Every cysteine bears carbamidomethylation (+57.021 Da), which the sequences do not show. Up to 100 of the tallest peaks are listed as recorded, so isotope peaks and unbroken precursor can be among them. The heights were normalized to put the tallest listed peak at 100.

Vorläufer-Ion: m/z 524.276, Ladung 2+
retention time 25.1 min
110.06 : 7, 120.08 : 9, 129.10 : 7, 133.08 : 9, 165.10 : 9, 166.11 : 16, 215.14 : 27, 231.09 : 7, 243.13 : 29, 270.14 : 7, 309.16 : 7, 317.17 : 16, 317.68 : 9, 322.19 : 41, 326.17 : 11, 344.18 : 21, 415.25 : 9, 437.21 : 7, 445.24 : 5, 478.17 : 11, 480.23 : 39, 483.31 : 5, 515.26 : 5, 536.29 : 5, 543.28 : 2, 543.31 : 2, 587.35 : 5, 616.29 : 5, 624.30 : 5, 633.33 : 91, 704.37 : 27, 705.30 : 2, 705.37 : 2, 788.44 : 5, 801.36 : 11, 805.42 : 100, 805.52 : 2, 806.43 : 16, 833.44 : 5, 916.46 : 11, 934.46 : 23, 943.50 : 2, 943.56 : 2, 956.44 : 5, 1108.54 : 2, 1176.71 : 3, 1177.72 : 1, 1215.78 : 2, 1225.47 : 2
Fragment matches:
- y2 +FR, 322.19
- y3 +D, 437.21
- y4 +V, 536.29
- y5 +P, 633.33
- y5²⁺, 317.17
- y6 +A, 704.37
- y7 +T, 805.42
- y8 +E, 934.46
- b2 +LE, 243.13
- b3 +T, 344.18
- y8-H2O, 916.46
- b3-H2O, 326.17
- a2, 215.14
- prec-H2O²⁺, 515.26
- F immonium, 120.08
Possible identities:
1. LETAPVDFR, firm, 99%
Modifications: none
Elemental formula: C47H74N12O15
Intensity explained: 65%
Backbone bonds with an ion: 7 of 8
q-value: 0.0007
Protein: Cytochrome c oxidase subunit 6b-1-like (LOC101506367, A0A1S2XM46)
Species: Cicer arietinum
Order not shown by the fragments: F8-R9

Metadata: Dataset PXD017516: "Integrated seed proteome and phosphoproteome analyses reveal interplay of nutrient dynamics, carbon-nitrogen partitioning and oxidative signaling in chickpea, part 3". Species of origin: Cicer arietinum. Protein digestion was performed with trypsin. These spectra were measured on TripleTOF 6600.